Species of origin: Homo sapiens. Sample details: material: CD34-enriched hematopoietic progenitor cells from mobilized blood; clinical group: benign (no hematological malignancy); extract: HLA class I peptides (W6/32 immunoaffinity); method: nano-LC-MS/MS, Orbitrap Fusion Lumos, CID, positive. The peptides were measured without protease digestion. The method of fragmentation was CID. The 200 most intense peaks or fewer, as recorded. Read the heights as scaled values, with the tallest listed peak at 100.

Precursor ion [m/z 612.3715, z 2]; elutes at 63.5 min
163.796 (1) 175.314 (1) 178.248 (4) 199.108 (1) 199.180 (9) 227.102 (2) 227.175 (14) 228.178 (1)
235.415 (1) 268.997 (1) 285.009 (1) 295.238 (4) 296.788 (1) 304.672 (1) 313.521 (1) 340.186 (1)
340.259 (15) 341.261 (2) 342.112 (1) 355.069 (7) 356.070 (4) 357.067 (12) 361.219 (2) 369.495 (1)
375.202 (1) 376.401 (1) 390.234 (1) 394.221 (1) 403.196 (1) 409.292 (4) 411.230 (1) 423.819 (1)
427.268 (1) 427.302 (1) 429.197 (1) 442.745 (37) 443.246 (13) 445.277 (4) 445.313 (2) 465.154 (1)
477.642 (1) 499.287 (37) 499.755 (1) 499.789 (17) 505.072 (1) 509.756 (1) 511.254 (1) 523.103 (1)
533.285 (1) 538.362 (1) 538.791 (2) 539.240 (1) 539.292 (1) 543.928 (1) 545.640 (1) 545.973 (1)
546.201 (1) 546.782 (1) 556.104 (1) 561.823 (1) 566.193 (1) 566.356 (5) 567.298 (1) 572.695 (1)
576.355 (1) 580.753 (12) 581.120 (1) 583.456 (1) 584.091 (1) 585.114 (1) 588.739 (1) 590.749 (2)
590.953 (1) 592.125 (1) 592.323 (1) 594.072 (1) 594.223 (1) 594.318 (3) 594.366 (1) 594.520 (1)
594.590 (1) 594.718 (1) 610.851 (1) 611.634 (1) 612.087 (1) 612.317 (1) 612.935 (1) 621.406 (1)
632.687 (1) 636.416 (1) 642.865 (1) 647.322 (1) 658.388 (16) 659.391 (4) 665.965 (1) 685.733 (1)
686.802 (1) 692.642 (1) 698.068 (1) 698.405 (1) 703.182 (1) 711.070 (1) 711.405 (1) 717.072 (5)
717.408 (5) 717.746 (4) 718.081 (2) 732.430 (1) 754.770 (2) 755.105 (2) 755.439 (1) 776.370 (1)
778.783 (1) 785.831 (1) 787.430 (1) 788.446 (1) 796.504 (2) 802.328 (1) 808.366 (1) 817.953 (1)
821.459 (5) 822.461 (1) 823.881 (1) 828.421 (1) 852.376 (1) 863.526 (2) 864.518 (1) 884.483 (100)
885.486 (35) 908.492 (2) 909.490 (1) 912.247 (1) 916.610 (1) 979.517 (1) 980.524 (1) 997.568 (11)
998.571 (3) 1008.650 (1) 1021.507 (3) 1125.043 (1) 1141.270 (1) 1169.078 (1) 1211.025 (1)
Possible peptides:
1. ILLPEPSIRSV (0.90)
Formula: C56H98N14O16; Calculated mass: 1222.7285 Da; Explained intensity: 66%; Bond coverage: 5 of 10; Species: Homo sapiens; Observed mass: 1222.728 Da
Peak assignments: 884.483: y8; 442.745: y8 2+; 499.287: y9 2+; 885.486: y8 13C; 499.789: y9 2+ 13C; 658.388: y6; 340.259: b3; 227.175: b2; 443.246: y8 2+ 13C; 997.568: y9; 199.180: a2; 566.356: b5; 659.391: y6 13C; 998.571: y9 13C; 341.261: b3 13C; 227.102: internal-PE; 863.526: b8; 361.219: y3; 228.178: b2 13C; 538.362: a5; 732.430: b7-H2O; 199.108: internal-PE-CO; 394.221: y7 2+; 787.430: y7; 340.186: internal-LPE